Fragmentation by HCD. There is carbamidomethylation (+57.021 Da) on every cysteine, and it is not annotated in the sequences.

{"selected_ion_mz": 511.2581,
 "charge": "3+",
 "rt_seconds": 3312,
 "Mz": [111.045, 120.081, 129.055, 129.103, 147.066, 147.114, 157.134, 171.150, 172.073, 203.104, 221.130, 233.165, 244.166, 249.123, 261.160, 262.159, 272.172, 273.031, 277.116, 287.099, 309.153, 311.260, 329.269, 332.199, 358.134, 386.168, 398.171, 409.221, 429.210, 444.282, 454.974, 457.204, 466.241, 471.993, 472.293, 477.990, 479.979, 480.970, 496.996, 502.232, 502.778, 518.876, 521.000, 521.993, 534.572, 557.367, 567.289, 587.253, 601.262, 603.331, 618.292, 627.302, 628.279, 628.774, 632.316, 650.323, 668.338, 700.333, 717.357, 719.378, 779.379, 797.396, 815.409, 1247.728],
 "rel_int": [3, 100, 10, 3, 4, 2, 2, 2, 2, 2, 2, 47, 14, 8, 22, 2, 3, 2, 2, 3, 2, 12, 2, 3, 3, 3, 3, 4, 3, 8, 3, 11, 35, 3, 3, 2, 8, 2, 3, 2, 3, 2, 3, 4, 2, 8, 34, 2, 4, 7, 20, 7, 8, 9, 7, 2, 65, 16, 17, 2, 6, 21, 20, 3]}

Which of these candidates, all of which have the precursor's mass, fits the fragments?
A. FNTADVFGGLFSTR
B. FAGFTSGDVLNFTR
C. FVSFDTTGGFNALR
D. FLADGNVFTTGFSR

Option D, FLADGNVFTTGFSR.

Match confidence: confident
Peaks accounted for: y(3) 409.221, y(4) 466.241, y(5) 567.289, y(6) 668.338, y(7) 815.409, b(2) 261.160, b(3) 332.199, b(6) 618.292, b(7) 717.357, y(6)-H2O 650.323, y(7)-H2O 797.396, y(12)-H2O++ 627.302, b(4)-H2O 429.210, b(6)-NH3 601.262, b(7)-NH3 700.333, a(2) 233.165, int. GN 172.073, int. TT 203.104, int. FT-CO 221.130, int. FT 249.123, int. DGN 287.099, int. ADGN 358.134, int. DGNV 386.168, immonium F 120.081